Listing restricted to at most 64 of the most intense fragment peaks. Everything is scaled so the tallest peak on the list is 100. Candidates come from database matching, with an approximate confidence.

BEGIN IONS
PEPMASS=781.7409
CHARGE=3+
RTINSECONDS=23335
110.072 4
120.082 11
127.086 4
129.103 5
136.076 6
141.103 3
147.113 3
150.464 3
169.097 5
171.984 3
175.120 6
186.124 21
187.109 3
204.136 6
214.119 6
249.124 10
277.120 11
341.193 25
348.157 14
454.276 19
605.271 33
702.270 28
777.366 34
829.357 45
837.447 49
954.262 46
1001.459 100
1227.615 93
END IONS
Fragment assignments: y9 (1001.46) | y11 (1227.62) | y7 (829.36) | y5 (605.27) | y3 (341.19) | a2 (186.12) | y4 (454.28) | int(FEA) (348.16) | int(FE) (277.12) | immonium F (120.08) | int(FE-CO) (249.12) | b2 (214.12) | y2 (204.14) | y1-H2O (129.10) | immonium H (110.07) | y2-NH3 (187.11) | y1 (147.11)
Plausible peptides:
1) NVFEALSELIILTASHC[Trioxidation]LHGK (prob. 40%)

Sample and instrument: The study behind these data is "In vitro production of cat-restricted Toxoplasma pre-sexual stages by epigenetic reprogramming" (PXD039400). Species listed for the study: Homo sapiens and Toxoplasma gondii RH. Conditions of this sample: strain: RH AP2XII-1 mAID / AP2XI-2 mAID; material: infected human foreskin fibroblast cells; genotype: AP2XII-1 and AP2XI-2 conditional double knockdown (auxin-inducible degron); treatment: indole-3-acetic acid (AP2 depletion); time: 48 h; medium: DMEM with 10% fetal bovine serum. Digestion: trypsin. The instrument was Q Exactive HF.